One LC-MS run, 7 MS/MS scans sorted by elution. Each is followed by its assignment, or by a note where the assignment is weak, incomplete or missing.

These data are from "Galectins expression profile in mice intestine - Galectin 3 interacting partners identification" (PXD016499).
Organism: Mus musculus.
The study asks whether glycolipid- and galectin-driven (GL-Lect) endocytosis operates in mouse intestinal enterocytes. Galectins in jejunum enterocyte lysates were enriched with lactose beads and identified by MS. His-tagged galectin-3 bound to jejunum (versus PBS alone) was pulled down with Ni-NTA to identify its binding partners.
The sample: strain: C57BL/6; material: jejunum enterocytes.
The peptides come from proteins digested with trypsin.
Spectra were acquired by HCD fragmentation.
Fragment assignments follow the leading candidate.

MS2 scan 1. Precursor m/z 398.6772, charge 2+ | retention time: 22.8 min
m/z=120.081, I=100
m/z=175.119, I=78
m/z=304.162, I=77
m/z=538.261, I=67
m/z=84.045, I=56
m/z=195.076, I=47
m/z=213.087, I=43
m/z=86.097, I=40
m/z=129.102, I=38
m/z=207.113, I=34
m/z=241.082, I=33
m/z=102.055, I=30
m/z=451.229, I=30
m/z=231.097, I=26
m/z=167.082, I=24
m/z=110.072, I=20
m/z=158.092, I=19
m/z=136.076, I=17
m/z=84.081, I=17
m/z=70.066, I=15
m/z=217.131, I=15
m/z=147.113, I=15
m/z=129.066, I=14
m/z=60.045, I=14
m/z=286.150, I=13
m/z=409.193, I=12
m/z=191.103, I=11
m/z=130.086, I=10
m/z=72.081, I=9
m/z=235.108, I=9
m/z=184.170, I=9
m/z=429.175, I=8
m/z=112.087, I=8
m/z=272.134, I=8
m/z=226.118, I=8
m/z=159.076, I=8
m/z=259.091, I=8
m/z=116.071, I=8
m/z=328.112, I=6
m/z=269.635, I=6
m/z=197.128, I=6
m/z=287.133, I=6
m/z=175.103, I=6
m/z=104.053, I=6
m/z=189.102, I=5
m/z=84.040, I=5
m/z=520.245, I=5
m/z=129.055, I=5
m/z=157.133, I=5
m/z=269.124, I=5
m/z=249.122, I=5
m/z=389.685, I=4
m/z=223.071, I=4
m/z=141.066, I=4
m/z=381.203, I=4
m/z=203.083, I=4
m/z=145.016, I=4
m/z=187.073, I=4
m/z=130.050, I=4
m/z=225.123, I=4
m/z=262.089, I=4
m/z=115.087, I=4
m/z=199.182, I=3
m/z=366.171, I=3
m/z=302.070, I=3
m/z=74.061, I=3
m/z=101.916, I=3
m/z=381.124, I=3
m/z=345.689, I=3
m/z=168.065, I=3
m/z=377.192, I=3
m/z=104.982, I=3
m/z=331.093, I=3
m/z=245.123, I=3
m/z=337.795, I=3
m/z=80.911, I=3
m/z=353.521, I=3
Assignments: -
Assignment: no confident match

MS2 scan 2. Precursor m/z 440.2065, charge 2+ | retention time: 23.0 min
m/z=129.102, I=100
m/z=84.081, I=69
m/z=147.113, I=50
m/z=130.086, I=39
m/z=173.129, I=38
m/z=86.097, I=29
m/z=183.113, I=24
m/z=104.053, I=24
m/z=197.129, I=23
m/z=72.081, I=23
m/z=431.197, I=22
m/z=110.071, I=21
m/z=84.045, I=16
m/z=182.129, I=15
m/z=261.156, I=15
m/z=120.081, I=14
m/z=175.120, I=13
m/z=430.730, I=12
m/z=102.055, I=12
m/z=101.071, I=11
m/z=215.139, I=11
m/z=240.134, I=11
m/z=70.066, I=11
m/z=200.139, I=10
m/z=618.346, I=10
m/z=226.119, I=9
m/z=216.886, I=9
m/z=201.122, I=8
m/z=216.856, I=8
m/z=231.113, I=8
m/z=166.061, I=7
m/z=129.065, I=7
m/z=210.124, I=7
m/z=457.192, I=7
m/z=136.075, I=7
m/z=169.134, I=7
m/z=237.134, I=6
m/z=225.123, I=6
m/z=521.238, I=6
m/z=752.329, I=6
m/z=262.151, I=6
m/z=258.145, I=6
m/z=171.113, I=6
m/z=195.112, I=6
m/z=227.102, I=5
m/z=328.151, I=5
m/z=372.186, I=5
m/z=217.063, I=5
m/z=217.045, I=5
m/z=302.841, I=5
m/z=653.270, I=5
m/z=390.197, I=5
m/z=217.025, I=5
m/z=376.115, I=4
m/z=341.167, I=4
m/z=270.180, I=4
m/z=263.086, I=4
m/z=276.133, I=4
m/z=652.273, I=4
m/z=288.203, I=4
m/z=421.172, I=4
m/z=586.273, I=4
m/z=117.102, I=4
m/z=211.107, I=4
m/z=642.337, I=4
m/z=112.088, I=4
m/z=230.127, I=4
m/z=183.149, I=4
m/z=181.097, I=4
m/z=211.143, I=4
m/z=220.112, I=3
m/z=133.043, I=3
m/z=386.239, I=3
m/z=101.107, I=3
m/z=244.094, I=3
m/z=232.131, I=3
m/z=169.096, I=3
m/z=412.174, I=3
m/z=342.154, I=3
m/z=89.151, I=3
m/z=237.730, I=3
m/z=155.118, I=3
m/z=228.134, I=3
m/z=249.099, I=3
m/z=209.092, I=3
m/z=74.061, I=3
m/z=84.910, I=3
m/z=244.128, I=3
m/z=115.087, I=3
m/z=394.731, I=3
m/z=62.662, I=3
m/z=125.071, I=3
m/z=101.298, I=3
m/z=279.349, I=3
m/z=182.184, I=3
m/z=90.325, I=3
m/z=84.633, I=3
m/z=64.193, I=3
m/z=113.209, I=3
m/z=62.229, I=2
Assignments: 147.113 -> y1 +K | 261.156 -> y2 +N | 390.197 -> y3 +E | 521.238 -> y4 +M | 652.273 -> y5 +M | 228.134 -> b2 +QV | 129.102 -> y1-18 | 130.086 -> y1-17 | 244.128 -> y2-17 | 372.186 -> y3-18 | 210.124 -> b2-18 | 211.107 -> b2-17 | 341.167 -> b3-18 | 101.071 -> a1 | 200.139 -> a2 | 431.197 -> precursor-18^2+ | 72.081 -> imm. V | 84.045 -> imm. E-18 | 84.081 -> imm. K-17 | 101.107 -> imm. K | 102.055 -> imm. E | 104.053 -> imm. M
Assignment: QVMMENK
Confidence: 85%
Precursor error: -0.6 ppm
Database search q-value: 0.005
From protein: Ubiquitin carboxyl-terminal hydrolase 47 (Usp47, Q8BY87)
Order not fixed by the main ion series: Q1-V2

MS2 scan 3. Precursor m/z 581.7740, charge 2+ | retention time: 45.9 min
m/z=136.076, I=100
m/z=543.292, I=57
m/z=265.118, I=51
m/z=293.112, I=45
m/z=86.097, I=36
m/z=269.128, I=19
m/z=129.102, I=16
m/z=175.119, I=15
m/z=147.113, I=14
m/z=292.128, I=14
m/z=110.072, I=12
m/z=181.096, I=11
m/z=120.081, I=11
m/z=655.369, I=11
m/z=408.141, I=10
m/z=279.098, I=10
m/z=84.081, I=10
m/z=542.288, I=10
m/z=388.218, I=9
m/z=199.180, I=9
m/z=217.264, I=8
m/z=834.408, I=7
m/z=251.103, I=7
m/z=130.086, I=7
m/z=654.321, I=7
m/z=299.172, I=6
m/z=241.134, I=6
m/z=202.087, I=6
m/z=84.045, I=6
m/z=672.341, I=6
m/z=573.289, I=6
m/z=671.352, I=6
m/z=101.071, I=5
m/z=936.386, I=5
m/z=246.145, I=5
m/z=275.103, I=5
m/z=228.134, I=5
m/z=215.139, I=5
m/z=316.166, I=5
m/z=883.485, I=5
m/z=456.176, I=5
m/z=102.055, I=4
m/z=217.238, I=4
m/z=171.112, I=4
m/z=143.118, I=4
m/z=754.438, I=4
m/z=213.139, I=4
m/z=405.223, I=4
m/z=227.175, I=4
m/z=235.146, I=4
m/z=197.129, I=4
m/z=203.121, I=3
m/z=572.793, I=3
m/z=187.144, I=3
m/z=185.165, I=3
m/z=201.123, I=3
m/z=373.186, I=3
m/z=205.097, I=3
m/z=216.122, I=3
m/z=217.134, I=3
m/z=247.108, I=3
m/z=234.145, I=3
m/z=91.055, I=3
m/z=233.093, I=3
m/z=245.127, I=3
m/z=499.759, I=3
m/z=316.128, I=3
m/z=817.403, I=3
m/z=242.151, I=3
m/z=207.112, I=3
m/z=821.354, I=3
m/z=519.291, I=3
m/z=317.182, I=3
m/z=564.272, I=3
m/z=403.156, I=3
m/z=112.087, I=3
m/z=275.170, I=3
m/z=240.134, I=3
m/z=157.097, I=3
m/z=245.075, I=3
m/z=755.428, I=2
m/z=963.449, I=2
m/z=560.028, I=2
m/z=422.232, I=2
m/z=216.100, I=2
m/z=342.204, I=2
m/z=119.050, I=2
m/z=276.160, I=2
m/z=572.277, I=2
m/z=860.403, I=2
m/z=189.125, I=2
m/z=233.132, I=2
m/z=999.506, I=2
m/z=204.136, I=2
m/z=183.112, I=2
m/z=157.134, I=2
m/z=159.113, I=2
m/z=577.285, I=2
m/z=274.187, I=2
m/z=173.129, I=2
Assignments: -
Assignment: none found
Some peaks fit a peptide that may have been co-isolated: YDEVLHMVR [z=2] - 175.119 -> y1 | 274.187 -> y2 | 279.098 -> b2 | 408.141 -> b3 | 542.288 -> y4 | 655.369 -> y5 | 754.438 -> y6 | 883.485 -> y7

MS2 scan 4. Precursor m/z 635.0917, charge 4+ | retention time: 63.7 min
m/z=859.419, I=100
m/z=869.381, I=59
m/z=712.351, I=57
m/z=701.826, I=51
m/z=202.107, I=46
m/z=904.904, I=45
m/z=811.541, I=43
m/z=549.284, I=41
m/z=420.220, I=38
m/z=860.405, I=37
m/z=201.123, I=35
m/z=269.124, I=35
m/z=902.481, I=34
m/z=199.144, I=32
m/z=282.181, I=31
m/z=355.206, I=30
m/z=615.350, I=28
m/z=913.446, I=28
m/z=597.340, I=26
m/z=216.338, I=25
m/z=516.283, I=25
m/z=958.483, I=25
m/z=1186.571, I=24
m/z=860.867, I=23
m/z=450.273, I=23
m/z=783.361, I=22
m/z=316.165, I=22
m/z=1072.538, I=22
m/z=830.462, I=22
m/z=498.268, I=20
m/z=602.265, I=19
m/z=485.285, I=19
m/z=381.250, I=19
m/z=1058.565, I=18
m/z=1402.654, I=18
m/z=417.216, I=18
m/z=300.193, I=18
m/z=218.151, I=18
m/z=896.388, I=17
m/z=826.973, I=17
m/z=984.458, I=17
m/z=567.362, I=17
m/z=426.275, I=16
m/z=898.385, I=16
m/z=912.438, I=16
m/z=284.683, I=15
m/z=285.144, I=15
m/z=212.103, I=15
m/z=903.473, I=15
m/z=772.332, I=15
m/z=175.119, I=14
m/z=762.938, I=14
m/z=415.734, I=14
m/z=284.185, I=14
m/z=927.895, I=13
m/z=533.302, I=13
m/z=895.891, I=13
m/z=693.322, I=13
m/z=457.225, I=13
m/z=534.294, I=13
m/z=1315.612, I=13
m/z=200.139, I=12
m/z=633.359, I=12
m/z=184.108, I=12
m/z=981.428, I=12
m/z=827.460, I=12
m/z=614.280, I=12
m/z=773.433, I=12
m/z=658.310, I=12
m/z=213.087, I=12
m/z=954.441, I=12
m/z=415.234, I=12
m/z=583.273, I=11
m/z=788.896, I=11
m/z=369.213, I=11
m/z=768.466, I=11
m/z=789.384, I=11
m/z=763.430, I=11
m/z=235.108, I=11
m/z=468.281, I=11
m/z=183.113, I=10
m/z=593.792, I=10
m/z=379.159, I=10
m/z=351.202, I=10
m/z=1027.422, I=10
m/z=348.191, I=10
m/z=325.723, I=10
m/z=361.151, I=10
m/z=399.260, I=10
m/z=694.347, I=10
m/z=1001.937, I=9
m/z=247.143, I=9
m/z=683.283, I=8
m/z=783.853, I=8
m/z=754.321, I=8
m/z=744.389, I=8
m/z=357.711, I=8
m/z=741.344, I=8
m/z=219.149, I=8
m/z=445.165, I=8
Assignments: 218.151 -> y2 +AK | 830.462 -> y8 | 415.734 -> y8^2+ | 485.285 -> y14^3+ | 762.938 -> y15^2+ +A | 826.973 -> y16^2+ +Q | 827.460 -> y24^3+ | 614.280 -> b6 | 772.332 -> b8 +SA | 200.139 -> y2-18 | 201.123 -> y2-17 | 300.193 -> y3-17 | 683.283 -> b7-18 | 754.321 -> b8-18 | 788.896 -> b16-18^2+ | 789.384 -> b16-17^2+ | 1058.565 -> b21-18^2+
Assignment: GAHSFNSALQAGRPVTLPDITSVAK
Confidence: 75%
Another precursor seems to contribute: VVTVFSVADGYSENNVFYGHHAK [z=4] - 199.144 -> b2 | 399.260 -> b4 | 633.359 -> b6 | 712.351 -> y6 | 859.419 -> y7 | 1072.538 -> y9 | 1186.571 -> y10 | 1315.612 -> y11 | 1402.654 -> y12

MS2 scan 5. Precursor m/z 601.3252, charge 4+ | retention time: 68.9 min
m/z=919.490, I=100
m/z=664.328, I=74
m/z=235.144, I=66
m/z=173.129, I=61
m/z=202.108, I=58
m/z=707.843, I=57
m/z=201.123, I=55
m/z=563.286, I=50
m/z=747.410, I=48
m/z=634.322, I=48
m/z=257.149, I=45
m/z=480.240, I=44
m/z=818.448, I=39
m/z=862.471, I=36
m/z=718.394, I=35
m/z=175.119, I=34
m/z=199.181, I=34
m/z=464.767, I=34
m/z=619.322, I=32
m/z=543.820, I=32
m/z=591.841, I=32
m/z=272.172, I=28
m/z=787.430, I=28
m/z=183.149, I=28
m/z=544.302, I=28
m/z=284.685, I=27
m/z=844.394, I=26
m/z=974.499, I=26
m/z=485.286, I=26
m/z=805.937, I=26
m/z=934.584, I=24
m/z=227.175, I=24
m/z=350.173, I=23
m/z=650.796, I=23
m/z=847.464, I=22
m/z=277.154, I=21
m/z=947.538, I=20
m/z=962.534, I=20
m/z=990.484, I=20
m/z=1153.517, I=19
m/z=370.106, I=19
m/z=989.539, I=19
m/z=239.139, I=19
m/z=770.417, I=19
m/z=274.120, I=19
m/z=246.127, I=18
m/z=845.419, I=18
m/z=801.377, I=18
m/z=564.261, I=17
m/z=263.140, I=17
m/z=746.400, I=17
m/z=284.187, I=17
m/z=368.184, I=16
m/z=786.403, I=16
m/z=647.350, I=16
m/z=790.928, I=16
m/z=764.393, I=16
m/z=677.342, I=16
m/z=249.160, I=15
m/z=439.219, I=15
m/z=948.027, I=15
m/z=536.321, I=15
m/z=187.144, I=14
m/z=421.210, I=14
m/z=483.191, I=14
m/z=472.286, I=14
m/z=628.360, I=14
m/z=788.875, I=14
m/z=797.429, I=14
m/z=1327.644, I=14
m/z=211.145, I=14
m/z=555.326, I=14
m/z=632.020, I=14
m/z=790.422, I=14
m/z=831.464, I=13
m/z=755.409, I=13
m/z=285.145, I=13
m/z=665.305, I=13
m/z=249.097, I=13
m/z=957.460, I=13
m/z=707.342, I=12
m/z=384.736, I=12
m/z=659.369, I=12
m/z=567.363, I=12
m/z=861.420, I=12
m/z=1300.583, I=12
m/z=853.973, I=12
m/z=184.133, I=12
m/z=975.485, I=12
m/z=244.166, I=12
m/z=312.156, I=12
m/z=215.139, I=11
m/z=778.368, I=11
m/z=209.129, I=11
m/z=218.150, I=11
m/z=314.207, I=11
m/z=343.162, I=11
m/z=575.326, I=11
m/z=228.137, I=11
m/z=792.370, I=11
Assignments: -
Assignment: no confident match

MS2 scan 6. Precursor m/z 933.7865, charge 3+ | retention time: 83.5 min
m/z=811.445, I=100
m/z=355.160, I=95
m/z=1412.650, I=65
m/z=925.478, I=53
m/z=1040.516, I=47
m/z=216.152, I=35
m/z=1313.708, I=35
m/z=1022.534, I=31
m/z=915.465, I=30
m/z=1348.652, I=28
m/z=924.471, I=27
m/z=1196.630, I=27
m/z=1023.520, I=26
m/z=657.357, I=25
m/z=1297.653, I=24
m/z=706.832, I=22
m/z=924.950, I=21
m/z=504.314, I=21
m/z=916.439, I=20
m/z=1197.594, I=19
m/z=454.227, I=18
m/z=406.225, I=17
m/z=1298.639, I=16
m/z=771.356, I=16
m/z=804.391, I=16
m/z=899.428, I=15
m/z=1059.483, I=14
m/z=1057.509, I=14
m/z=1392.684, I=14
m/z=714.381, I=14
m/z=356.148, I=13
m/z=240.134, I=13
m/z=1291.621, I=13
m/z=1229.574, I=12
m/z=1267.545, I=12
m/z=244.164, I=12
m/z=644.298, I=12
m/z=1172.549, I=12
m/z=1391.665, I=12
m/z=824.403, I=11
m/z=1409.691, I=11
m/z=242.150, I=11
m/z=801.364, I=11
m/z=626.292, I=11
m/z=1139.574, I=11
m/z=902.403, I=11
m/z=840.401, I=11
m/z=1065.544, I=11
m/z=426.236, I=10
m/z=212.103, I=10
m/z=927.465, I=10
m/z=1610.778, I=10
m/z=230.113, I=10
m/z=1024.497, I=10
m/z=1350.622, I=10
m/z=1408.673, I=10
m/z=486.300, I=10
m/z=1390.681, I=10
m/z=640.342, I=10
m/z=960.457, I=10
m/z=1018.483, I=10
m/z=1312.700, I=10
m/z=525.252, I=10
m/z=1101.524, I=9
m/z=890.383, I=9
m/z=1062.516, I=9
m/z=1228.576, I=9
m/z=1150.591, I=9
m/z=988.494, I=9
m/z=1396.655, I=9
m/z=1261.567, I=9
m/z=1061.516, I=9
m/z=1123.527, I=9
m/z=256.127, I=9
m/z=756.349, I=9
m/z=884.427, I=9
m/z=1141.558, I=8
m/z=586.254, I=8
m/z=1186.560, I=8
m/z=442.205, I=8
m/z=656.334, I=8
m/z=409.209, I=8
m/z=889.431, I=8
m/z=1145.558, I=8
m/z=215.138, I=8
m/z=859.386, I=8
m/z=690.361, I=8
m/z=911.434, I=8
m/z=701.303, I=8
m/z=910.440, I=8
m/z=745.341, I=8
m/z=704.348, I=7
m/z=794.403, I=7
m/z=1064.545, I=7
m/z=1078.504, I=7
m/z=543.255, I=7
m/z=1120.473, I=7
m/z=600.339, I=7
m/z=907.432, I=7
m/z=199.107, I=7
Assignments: 1061.516 -> y8 | 1392.684 -> y11 +ETT | 824.403 -> y14^2+ +PSA | 1350.622 -> y24^2+ | 927.465 -> b9 | 1024.497 -> b10 +P | 1145.558 -> y9-17 | 756.349 -> b7-17 | 910.440 -> b9-17 | 1390.681 -> b14-17 | 1062.516 -> y8 iso1
Assignment: VQFAPETPGPQPSAETTRHFLMSDR
Confidence: 30%

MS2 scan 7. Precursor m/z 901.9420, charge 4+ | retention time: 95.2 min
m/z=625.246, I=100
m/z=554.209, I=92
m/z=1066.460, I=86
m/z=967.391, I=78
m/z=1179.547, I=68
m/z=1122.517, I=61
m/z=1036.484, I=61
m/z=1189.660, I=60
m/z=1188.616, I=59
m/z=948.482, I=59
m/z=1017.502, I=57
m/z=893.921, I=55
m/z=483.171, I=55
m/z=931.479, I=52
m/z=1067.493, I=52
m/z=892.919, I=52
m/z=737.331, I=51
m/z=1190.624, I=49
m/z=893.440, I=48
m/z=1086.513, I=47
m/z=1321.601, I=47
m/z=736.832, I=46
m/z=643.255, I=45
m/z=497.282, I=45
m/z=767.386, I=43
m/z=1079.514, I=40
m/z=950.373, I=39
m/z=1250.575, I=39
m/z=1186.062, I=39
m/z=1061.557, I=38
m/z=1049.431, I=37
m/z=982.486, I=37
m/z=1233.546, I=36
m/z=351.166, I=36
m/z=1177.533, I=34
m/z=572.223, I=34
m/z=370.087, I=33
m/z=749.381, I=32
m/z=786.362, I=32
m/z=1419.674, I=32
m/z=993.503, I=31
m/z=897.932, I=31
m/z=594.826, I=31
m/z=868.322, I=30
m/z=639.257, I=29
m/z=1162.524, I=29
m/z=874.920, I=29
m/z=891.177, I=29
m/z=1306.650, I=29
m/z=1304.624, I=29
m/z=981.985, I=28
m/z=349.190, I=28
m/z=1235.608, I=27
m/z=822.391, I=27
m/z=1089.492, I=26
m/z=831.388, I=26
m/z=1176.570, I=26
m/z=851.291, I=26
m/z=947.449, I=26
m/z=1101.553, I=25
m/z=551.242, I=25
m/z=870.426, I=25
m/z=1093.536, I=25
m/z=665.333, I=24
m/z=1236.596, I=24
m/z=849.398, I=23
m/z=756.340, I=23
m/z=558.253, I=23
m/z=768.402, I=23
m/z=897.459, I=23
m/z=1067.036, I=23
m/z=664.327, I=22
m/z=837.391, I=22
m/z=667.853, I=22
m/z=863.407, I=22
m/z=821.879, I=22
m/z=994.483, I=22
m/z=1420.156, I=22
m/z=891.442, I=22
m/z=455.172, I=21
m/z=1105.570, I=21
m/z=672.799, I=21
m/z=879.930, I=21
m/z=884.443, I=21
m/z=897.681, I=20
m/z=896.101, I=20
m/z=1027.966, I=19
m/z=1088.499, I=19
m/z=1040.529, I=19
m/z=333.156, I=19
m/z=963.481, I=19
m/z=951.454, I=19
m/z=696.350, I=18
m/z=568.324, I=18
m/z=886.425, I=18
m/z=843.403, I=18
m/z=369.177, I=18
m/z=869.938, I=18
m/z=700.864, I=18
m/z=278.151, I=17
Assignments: 558.253 -> y5 | 1088.499 -> y10 | 1419.674 -> y13 +FAL | 1086.513 -> y19^2+ | 1304.624 -> y23^2+ | 897.681 -> precursor-17^4+ | 897.932 -> precursor-17^4+ iso1
Assignment: QAVTLGQDLAAYTTYEVYPTFALTTRGDAYGTF
Confidence: 30%